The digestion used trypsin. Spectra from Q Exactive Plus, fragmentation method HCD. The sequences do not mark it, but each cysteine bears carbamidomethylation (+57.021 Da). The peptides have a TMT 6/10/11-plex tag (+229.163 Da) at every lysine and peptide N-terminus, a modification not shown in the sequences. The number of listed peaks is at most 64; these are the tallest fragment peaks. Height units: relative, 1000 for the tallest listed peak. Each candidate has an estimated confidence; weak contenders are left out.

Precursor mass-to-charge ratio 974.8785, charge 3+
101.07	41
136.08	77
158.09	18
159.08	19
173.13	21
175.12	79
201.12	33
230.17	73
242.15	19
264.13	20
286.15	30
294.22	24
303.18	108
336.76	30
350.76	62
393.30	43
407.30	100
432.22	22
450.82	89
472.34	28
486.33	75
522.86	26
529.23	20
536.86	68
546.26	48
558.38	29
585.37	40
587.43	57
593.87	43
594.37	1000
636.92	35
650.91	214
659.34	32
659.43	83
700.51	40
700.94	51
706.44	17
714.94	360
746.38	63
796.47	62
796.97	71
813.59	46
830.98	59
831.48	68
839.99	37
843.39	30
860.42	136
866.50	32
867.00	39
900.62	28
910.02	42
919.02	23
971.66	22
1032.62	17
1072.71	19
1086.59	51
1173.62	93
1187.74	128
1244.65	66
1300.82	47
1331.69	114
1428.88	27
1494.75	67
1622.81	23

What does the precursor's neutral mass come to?
2921.614 Da [(m/z − 1.00728) × 3].

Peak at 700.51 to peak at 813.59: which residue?
Spacing 113.08 -> leucine or isoleucine (L/I), residue mass 113.08.

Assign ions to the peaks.
  175.12 y1
  303.18 y2
  432.22 y3
  546.26 y4
  659.34 y5
  746.38 y6
  860.42 y7
  1086.59 y9
  1173.62 y10
  1244.65 y11
  1331.69 y12
  1494.75 y13
  1622.81 y14
  587.43 b1
  294.22 b1(2+)
  700.51 b2
  350.76 b2(2+)
  813.59 b3
  407.30 b3(2+)
  900.62 b4
  450.82 b4(2+)
  971.66 b5
  486.33 b5(2+)
  1072.71 b6
  536.86 b6(2+)
  1187.74 b7
  594.37 b7(2+)
  1300.82 b8
  650.91 b8(2+)
  1428.88 b9
  714.94 b9(2+)
  796.47 b10(2+)
  839.99 b11(2+)
  919.02 b13(2+)
  158.09 y1-NH3
  286.15 y2-NH3
  529.23 y4-NH3
  843.39 y7-NH3
  585.37 b7-H2O(2+)
  830.98 b11-H2O(2+)
  831.48 b11-NH3(2+)
  866.50 b12-H2O(2+)
  910.02 b13-H2O(2+)
  159.08 int(SA)
  173.13 int(IS-CO)
  201.12 int(IS)
  242.15 int(IQ)
  101.07 imm. Q
  136.08 imm. Y
  230.17 tag ion
  796.97 b10(2+)+i
  867.00 b12-H2O(2+)+i

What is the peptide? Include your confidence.
KLISATDIQYSASLLNSLNEQR, firm, 99%

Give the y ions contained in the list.
y1, y2, y3, y4, y5, y6, y7, y9, y10, y11, y12, y13 and y14.

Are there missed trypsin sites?
1, after K1.

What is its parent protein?
Transcriptional regulator Kaiso (Zbtb33, Q8BN78), residues 5 to 26.